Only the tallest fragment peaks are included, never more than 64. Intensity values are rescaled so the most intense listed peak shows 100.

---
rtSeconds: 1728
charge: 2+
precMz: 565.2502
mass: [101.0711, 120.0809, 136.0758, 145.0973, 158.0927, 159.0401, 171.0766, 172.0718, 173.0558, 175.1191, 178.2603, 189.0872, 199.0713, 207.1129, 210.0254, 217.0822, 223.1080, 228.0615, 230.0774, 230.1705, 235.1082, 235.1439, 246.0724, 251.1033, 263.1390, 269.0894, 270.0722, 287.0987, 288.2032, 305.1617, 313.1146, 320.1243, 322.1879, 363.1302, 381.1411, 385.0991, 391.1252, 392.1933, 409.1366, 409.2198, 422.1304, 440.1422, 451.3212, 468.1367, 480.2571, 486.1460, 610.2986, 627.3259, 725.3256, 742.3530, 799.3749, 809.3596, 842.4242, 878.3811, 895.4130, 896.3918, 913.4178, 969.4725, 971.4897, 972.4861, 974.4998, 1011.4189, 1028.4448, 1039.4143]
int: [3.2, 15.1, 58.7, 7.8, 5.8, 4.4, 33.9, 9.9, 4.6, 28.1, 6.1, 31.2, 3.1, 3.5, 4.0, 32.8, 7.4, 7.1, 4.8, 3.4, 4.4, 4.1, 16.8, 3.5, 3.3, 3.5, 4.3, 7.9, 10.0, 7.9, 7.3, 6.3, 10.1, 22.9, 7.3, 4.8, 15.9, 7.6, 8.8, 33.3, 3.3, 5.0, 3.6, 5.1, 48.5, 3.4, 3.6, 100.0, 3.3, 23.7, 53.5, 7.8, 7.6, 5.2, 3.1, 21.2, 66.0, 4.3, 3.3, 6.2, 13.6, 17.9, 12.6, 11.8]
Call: TDNGDFASFR
Assignment confidence: near certain
Modifications: none | Molecular formula: C48H68N14O18 | Calculated mass: 1128.4836 Da | Precursor error: +2.0 ppm | Matched intensity: 65% | Protein's organism: Mus musculus | Order taken from the database: none
Labelled peaks: imm. F at 120.0809, y1-NH3 at 158.0927, int. NG at 172.0718, int. GD at 173.0558, y1 at 175.1191, a2 at 189.0872, b2-H2O at 199.0713, int. SF-CO at 207.1129, b2 at 217.0822, int. DN at 230.0774, int. SF at 235.1082, int. DNG at 287.0987, y2-NH3 at 305.1617, b3-H2O at 313.1146, int. GDF at 320.1243, y2 at 322.1879, y3-NH3 at 392.1933, y3 at 409.2198, y4 at 480.2571, b5-NH3 at 486.1460, y5-NH3 at 610.2986, y5 at 627.3259, y6-NH3 at 725.3256, y6 at 742.3530, y7 at 799.3749, y8-H2O at 895.4130, y8-NH3 at 896.3918, y8 at 913.4178, y9-NH3 at 1011.4189, y9 at 1028.4448

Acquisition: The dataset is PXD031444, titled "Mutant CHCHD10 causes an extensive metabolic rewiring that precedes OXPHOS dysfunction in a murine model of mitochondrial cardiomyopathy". The material is from Mus musculus. Sample conditions: material: heart. The enzyme used for digestion was trypsin. Acquisition: HCD on Orbitrap Fusion Lumos.